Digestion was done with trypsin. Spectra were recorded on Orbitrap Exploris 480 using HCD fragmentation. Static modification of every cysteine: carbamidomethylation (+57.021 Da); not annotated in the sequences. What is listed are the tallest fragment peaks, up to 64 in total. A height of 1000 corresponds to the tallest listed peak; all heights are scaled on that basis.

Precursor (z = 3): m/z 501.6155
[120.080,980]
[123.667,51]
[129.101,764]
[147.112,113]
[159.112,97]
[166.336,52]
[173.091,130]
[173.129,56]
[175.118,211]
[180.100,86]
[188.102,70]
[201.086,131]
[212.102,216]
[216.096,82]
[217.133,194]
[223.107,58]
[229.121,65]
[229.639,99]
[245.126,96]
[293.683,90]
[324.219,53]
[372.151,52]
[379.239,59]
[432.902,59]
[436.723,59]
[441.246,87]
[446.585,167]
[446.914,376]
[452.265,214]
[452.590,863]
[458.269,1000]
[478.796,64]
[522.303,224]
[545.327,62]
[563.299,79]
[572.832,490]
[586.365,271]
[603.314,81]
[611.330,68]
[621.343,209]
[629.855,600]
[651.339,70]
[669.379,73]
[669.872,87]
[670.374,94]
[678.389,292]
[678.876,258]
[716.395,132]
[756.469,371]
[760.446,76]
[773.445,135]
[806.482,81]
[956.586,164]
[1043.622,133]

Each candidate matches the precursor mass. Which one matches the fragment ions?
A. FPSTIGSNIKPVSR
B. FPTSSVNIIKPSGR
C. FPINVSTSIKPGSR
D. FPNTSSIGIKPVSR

FPNTSSIGIKPVSR, labeled D. Series b and y, matched ions: 10 for A, 4 for B, 5 for C and 14 for D.

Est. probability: 0.99
Interpreted peaks:
458.27  y4
120.08  immonium F
452.59  y13 3+
629.86  y12 2+
572.83  y11 2+
756.47  y7
678.39  y13 2+
586.37  y5
522.30  y10 2+
212.10  internal PN
175.12  y1
621.34  b12 2+
217.13  a2
956.59  y9
1043.62  y10
229.64  y4 2+
245.13  b2
670.37  y13-NH3 2+ iso1
293.68  y5 2+
441.25  y4-NH3
669.87  y13-NH3 2+
216.10  internal NT
563.30  b11-NH3 2+
669.38  y13-H2O 2+
188.10  internal NT-CO
478.80  y9 2+